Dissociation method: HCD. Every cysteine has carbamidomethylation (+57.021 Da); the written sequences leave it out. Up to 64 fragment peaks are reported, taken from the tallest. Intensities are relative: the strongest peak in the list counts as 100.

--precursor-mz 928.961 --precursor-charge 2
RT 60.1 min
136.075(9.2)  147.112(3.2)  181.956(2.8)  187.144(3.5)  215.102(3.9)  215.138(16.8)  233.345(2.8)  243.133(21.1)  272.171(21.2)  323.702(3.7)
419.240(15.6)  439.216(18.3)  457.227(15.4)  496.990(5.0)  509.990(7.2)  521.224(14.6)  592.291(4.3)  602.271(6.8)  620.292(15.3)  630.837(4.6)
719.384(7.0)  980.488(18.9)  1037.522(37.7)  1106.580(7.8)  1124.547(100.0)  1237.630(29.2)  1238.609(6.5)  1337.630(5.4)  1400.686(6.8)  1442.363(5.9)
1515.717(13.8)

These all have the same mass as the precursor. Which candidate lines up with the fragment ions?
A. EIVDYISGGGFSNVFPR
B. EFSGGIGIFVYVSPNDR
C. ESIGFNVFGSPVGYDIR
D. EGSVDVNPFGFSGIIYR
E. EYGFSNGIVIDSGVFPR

A

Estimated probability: 0.99
Peak labels: y11 at 1124.547, y10 at 1037.522, y12 at 1237.630, y2 at 272.171, b2 at 243.133, y9 at 980.488, b4-H2O at 439.216, a2 at 215.138, y3 at 419.240, b4 at 457.227, b5 at 620.292, y14 at 1515.717, imm. Y at 136.075, y6 at 719.384, y13 at 1400.686, internal-VD at 215.102